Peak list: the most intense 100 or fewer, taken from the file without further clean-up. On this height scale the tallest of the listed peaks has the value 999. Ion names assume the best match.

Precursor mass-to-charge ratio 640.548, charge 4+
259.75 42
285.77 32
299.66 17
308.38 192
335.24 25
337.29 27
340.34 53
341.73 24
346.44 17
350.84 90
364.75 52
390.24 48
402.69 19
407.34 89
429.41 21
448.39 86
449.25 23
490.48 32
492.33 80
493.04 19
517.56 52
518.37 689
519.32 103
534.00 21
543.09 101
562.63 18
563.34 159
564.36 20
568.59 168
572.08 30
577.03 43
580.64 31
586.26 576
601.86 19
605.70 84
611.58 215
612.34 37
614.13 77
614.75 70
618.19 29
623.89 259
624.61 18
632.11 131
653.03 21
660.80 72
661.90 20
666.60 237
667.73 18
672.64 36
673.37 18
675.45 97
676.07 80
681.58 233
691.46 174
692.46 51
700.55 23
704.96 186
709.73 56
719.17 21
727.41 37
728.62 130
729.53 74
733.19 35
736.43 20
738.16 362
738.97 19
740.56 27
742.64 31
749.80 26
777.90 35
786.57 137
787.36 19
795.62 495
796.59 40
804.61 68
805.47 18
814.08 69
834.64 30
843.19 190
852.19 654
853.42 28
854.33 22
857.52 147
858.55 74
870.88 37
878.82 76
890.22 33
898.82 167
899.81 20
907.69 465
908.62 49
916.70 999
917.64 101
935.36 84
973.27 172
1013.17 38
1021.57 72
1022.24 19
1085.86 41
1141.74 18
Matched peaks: y2 +C(+57.02)R at 335.24 | y3 +L at 448.39 | y4 +D at 563.34 | y5 +Q at 691.46 | y6 +L at 804.61 | y10++ at 653.03 | y12++ +GL at 738.16 | y13++ +D at 795.62 | y14++ +L at 852.19 | y15++ +E at 916.70 | y16++ +L at 973.27 | y17++ +P at 1021.57 | b1 +(+229.16)-C(+57.02) at 390.24 | b2 +Q at 518.37 | b3++ +P at 308.38 | b4 +L at 728.62 | b5 +E at 857.52 | b14++ at 935.36 | y14-H2O++ at 843.19 | y15-H2O++ at 907.69 | y13-H2O++ or y6-H2O at 786.57 | y3 iso1 at 449.25 | b2 iso1 at 519.32 | y4 iso1 at 564.36 | y5 iso1 at 692.46 | b4 iso1 at 729.53 | y6 iso1 at 805.47 | b5 iso1 at 858.55
Putative peptide: (+229.16)-C(+57.02)QPLELDGLGFEELQDLC(+57.02)R, carrying a calcium ion in place of two protons (+37.947 Da) at an undetermined site (confidence 90%)
Organism: Mus musculus

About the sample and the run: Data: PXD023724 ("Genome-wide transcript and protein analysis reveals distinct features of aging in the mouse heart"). Origin (species): Mus musculus. Experimental condition: strain: Diversity Outbred; material: heart; mixed in run: 10 mice of ages 6, 12 and 18 months, both sexes. Digestion protease: trypsin. The fragmentation method was CID, and the measurements were made on Orbitrap Fusion. Fragment masses are of low resolution, good to about 0.5 m/z.